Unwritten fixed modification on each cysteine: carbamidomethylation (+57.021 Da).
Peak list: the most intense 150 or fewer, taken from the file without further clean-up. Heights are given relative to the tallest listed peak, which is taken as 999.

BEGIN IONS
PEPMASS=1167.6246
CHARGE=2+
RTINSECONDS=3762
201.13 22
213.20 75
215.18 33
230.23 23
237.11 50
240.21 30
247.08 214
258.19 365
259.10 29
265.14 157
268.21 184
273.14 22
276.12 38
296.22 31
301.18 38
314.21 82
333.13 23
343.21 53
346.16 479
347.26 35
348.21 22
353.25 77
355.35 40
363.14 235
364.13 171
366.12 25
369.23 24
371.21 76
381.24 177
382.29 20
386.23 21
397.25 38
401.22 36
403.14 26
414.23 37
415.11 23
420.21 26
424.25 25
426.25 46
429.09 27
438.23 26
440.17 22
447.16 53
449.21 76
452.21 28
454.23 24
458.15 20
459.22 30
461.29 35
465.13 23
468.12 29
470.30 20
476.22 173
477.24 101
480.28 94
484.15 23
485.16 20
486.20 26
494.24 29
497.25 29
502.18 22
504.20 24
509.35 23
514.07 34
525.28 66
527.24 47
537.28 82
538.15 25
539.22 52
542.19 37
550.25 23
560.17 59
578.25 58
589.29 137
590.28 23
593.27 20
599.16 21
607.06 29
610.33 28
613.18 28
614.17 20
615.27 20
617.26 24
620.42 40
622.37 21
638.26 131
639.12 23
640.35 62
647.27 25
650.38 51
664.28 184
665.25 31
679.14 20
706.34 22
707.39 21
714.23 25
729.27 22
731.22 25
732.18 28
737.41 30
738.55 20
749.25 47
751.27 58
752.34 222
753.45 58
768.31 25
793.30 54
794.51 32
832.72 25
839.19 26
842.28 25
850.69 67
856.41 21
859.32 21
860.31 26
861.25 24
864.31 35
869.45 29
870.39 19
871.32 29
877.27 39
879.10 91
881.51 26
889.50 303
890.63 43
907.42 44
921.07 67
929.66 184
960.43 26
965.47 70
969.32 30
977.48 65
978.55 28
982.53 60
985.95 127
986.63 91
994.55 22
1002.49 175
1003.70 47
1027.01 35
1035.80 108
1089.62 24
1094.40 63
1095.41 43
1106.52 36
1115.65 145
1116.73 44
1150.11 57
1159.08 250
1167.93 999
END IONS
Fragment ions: y3 = 333.13, y4 = 420.21, y6 = 664.28, y7 = 793.30, y8 = 864.31, y9 = 965.47, y10 = 1094.40, y19++ = 982.53, b3 = 258.19, b4 = 371.21, b5 = 468.12, b6 = 539.22, b7 = 638.26, b8 = 751.27, b9 = 850.69, b10 = 907.42, y5-NH3 = 550.25, y6-NH3 = 647.27, b4-H2O = 353.25, b10-H2O = 889.50, b11-H2O = 1002.49, a4 = 343.21, a7 = 610.33, b7 13C = 639.12, y6 13C = 665.25, b10-H2O 13C = 890.63, y10 13C = 1095.41
Sequences that fit:
- TGVIPAVIVGIGYETAEPFSSAR (prob. 99%)
Theoretical neutral mass: 2333.2267 Da
Backbone bonds with an ion: 15 of 22
Protein match: Ferri-bacillibactin esterase BesA (besA, O32102)
Protein positions: 81-103
Observed mass: 2333.235 Da

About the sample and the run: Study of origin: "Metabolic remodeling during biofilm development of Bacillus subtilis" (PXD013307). organism=Bacillus subtilis subsp. subtilis NCIB 3610 = ATCC 6051 = DSM 10. Sample conditions: strain: NCIB 3610; material: pellicle biofilm cells; time: 32 h. Peptides were produced with trypsin as the protease. The fragmentation method was HCD. Fragment m/z values are accurate only to about 0.5.